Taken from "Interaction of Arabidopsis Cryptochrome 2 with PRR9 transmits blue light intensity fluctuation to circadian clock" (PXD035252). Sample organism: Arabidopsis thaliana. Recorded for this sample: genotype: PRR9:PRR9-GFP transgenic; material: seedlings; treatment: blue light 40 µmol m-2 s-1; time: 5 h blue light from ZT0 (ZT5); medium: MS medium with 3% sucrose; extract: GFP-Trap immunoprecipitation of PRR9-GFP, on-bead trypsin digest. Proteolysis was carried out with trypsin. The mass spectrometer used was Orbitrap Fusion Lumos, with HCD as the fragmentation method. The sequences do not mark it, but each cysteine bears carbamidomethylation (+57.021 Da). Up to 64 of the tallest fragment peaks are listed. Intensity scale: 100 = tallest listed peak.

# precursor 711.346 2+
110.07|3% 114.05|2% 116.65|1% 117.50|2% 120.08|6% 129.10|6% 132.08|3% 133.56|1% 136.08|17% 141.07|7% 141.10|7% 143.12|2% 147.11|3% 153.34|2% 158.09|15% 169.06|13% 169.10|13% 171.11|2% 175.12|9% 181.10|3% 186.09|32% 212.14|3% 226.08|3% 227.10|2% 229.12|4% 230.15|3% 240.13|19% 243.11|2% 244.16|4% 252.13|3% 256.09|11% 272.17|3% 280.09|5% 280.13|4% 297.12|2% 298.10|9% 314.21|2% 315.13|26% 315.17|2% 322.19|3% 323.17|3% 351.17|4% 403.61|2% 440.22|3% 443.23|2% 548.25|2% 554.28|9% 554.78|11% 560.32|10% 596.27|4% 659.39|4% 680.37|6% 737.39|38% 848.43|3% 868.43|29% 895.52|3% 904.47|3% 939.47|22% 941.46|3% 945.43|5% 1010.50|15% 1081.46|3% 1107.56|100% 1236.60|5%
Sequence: NAEPAAMGGTSIFR (near certain)
Modified residues: none
Formula: C60H96N18O20S
Calculated mass: 1420.6769 Da
Neutral mass: 1420.677 Da
Order taken from the database: N1-A2, G9-I12
Fragment annotation: immonium F at 120.08, internal-PA-CO at 141.10, a2 at 158.09, b2-NH3 at 169.06, internal-PA at 169.10, y1 at 175.12, b2 at 186.09, internal-EP at 227.10, internal-PAA at 240.13, b3-H2O at 297.12, b3-NH3 at 298.10, b3 at 315.13, y2 at 322.19, y11^2+ at 554.28, y11^2+ iso1 at 554.78, y6 at 680.37, y7 at 737.39, y8 at 868.43, y9 at 939.47, y10 at 1010.50, y11 at 1107.56, y12 at 1236.60